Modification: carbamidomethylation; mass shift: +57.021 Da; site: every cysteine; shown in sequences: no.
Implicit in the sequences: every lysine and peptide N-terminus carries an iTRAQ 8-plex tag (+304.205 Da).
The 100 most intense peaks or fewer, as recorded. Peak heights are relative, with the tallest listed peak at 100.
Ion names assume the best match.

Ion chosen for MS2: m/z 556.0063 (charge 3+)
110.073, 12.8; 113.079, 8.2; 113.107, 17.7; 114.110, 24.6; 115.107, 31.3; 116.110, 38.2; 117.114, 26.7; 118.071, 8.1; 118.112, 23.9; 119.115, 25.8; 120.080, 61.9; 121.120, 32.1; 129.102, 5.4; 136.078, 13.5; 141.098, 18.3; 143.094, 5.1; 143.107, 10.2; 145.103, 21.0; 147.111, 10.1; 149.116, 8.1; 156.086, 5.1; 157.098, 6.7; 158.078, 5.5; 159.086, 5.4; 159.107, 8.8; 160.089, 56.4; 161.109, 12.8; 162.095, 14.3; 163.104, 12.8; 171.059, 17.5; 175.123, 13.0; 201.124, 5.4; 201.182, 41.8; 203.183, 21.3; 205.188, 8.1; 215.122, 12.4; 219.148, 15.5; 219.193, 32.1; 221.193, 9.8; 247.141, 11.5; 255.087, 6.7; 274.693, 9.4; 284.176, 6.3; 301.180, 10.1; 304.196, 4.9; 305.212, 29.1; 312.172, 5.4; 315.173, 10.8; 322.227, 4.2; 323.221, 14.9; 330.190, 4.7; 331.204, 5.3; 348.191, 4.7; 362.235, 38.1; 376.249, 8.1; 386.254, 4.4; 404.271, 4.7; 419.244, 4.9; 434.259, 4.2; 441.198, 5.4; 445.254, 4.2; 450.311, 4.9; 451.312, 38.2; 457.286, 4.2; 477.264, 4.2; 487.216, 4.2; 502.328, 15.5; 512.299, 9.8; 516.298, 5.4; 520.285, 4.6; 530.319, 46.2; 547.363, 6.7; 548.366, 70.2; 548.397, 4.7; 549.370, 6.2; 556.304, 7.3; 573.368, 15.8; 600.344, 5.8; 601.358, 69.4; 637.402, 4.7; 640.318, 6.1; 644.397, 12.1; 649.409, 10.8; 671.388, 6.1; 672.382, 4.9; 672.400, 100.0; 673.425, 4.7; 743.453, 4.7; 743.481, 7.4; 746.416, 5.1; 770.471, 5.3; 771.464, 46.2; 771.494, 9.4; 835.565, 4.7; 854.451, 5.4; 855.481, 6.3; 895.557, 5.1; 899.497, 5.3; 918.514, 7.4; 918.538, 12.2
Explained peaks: 113.107 -> reporter; 114.110 -> reporter; 115.107 -> reporter; 116.110 -> reporter; 117.114 -> reporter; 118.112 -> reporter; 119.115 -> reporter; 121.120 -> reporter; 274.693 -> y2++; 305.212 -> intact tag; 348.191 -> internal-FVT; 362.235 -> b1; 451.312 -> y1; 502.328 -> a3; 530.319 -> b3; 548.366 -> y2; 549.370 -> y2 M+1; 573.368 -> a4; 601.358 -> b4; 644.397 -> y10-NH3++; 649.409 -> y3; 672.400 -> b5; 771.464 -> b6; 895.557 -> y5; 918.538 -> b7
Sequence: GPAAAVFVTPK (prob. 99%)
Modified residues: only the fixed ones; Chemical formula: C64[13C]14H128N18[15N]2O19; Calculated mass: 1665.0075 Da; Precursor mass error: -6.3 ppm; Share of listed intensity explained: 50%; Bonds covered: 9 of 10; Order taken from the database: P2-A3

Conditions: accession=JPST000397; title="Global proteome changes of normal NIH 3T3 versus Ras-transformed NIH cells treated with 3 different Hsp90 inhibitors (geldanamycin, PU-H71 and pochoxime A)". Sampled organism(s): Mus musculus. Proteolysis was carried out with trypsin. The instrument used was TripleTOF 5600.